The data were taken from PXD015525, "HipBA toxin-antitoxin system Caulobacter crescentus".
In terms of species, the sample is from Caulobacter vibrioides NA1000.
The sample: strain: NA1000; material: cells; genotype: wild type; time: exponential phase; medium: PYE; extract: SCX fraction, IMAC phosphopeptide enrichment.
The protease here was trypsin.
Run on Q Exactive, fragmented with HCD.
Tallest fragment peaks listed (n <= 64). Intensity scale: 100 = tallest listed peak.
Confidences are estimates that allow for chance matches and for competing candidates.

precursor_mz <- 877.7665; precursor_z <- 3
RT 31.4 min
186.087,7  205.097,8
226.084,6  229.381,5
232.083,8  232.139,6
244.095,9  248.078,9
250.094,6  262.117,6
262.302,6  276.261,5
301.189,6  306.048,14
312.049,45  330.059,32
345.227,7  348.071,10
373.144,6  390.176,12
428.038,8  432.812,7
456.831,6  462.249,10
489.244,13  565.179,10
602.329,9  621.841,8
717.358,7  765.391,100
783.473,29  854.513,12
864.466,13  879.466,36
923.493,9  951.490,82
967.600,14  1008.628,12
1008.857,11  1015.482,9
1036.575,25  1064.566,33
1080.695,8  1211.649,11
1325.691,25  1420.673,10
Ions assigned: 301.189 is y3, 765.391 is y7, 864.466 is y8, 951.490 is y9, 1064.566 is y10, 1211.649 is y11, 1325.691 is y12, 1015.482 is y18++, 205.097 is b2, 262.117 is b3, 390.176 is b4, 489.244 is b5, 602.329 is b6, 717.358 is b7, 373.144 is b4-NH3, 186.087 is internal GQ, 226.084 is internal EN-H2O, 244.095 is internal EN
Ranked matches: {"FGGQVLDTMDIENFISVPHTEGPK": "very strong, 99%"}
Modifications: none
Elemental formula: C117H179N29O38S
Theoretical neutral mass: 2630.2687 Da
Error: +3.4 ppm
Intensity explained: 50%
Bonds covered: 13 of 23
Protein's organism: Caulobacter vibrioides
Observed mass: 2630.278 Da
Order not fixed by the main ion series: F1-G2, T8-E12, P18-E21, G22-K24